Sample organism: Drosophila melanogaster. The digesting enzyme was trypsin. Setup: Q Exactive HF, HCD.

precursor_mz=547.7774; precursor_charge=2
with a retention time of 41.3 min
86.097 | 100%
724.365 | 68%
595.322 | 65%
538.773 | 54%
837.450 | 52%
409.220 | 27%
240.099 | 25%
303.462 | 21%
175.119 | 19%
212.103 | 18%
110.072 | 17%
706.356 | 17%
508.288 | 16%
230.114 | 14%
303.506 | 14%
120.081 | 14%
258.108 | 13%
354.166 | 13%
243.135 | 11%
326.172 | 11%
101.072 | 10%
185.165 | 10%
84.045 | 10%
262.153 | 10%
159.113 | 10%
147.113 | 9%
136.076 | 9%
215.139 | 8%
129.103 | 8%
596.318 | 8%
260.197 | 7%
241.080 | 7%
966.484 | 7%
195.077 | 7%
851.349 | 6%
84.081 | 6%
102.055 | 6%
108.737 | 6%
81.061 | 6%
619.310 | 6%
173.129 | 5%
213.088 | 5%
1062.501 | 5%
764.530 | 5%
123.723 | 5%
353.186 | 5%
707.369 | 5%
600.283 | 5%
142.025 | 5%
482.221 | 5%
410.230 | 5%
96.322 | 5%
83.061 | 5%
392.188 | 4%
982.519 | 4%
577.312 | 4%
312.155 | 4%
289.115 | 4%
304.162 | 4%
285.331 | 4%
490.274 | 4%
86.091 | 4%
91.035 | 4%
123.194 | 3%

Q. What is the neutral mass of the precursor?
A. 1093.540 Da [(m/z − 1.00728) × 2].

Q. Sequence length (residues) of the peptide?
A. The peptide is 9 residues long.

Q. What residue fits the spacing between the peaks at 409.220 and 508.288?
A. That is a gap of 99.068, so it matches valine (V) (residue mass 99.068).

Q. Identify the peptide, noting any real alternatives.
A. QEIESVFSR [confident]

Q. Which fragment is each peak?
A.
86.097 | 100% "immonium L/I"
724.365 | 68% "y6"
595.322 | 65% "y5"
538.773 | 54% "prec-H2O²⁺"
837.450 | 52% "y7"
409.220 | 27% "y3"
240.099 | 25% "b2-H2O"
303.462 | 21% "?"
175.119 | 19% "y1"
212.103 | 18% "?"
110.072 | 17% "?"
706.356 | 17% "y6-H2O"
508.288 | 16% "y4"
230.114 | 14% "a2"
303.506 | 14% "?"
120.081 | 14% "immonium F"
258.108 | 13% "b2"
354.166 | 13% "b3-NH3"
243.135 | 11% "EI internal"
326.172 | 11% "?"
101.072 | 10% "a1"
185.165 | 10% "?"
84.045 | 10% "immonium E-H2O"
262.153 | 10% "y2"
159.113 | 10% "?"
147.113 | 9% "?"
136.076 | 9% "?"
215.139 | 8% "EI-CO internal"
129.103 | 8% "?"
596.318 | 8% "?"
260.197 | 7% "?"
241.080 | 7% "b2-NH3"
966.484 | 7% "y8"
195.077 | 7% "?"
851.349 | 6% "?"
84.081 | 6% "?"
102.055 | 6% "immonium E"
108.737 | 6% "?"
81.061 | 6% "?"
619.310 | 6% "?"
173.129 | 5% "?"
213.088 | 5% "?"
1062.501 | 5% "?"
764.530 | 5% "?"
123.723 | 5% "?"
353.186 | 5% "b3-H2O"
707.369 | 5% "?"
600.283 | 5% "?"
142.025 | 5% "?"
482.221 | 5% "b4-H2O"
410.230 | 5% "y7-H2O²⁺"
96.322 | 5% "?"
83.061 | 5% "?"
392.188 | 4% "y3-NH3"
982.519 | 4% "?"
577.312 | 4% "y5-H2O"
312.155 | 4% "?"
289.115 | 4% "?"
304.162 | 4% "?"
285.331 | 4% "?"
490.274 | 4% "y4-H2O"
86.091 | 4% "?"
91.035 | 4% "?"
123.194 | 3% "?"

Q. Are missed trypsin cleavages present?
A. Missed cleavages: none.

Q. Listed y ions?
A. y1, y2, y3, y4, y5, y6, y7 and y8.